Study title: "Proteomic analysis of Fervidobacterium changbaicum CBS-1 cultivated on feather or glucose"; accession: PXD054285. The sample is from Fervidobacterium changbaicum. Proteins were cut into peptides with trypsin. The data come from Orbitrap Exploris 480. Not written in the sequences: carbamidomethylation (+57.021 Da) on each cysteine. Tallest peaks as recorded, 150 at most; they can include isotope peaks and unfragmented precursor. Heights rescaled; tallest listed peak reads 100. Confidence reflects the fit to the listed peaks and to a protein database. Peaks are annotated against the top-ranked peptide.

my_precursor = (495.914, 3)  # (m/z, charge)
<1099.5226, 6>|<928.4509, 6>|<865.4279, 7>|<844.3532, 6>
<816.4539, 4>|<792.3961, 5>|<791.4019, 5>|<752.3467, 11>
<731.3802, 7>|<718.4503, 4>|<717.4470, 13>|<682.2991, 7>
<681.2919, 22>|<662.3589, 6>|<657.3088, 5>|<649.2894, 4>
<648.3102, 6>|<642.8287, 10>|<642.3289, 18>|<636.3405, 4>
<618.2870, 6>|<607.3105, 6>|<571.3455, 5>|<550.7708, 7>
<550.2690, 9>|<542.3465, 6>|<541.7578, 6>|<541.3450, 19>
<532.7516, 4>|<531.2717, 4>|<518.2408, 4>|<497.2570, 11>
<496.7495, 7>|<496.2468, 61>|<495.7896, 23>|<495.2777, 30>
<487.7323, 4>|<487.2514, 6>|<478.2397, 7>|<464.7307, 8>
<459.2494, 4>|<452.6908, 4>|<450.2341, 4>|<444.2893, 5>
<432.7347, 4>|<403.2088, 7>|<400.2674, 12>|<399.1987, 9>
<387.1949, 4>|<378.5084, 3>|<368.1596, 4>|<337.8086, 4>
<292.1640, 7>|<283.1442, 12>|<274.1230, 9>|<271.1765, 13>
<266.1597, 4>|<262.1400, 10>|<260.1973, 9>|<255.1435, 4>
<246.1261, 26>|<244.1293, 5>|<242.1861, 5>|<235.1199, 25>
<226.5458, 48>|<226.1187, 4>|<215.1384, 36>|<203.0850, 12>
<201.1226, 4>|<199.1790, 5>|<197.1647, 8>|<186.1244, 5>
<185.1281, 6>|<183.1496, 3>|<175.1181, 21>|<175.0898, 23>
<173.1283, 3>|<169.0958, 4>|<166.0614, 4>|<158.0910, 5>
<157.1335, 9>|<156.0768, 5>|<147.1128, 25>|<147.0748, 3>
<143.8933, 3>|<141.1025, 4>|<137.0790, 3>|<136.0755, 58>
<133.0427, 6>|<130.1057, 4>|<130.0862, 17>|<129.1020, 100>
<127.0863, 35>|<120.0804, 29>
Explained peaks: 175.1181 -> y1 +R; 400.2674 -> y3 +KP; 662.3589 -> y5 +FD; 791.4019 -> y6 +E; 928.4509 -> y7 +H; 464.7307 -> y7++; 1099.5226 -> y9 +GN; 550.2690 -> y9++; 642.3289 -> y11++ +AI; 203.0850 -> b2 +AM; 274.1230 -> b3 +A; 158.0910 -> y1-NH3; 255.1435 -> y2-NH3; 387.1949 -> y6-H2O++; 541.7578 -> y9-NH3++; 175.0898 -> a2; 246.1261 -> a3; 120.0804 -> imm F; 550.7708 -> y9++ 13C; 642.8287 -> y11++ 13C
Sequence: AMAIGNHEFDKPR
Conf.: 99%
Modified residues: none
Intensity explained: 21%
Cleavages seen: 8 of 12
Specificity: one end was not made by the enzyme
Residues whose order the peaks leave open: A1-M2, G5-N6, F9-D10, K11-P12